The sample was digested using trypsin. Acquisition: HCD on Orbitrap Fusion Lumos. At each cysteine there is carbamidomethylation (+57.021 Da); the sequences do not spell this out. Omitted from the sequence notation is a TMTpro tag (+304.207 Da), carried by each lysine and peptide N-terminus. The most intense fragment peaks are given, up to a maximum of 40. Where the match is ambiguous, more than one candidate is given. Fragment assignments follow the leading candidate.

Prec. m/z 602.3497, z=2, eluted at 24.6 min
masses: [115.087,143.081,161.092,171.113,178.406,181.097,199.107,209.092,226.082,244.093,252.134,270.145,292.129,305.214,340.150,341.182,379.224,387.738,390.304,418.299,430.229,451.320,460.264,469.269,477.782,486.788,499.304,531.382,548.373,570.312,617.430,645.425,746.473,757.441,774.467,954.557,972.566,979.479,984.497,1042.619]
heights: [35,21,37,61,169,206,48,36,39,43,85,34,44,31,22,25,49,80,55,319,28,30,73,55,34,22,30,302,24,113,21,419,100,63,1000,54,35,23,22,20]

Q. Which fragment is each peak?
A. y2-H2O (143.081), y2 (161.092), int. PT-CO (171.113), int. PT-H2O (181.097), int. PT (199.107), int. NE-H2O (226.082), int. NE (244.093), int. PTA-H2O (252.134), int. PTA (270.145), cleaved tag (305.214), int. PTAA (341.182), a1 (390.304), b1 (418.299), y5 (430.229), b2 (531.382), a3 (617.430), b3 (645.425), a4 (746.473), b4-NH3 (757.441), b4 (774.467), b6-H2O (954.557), b6 (972.566)

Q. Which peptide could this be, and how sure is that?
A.
- IINEPTAAA [confident, 99%]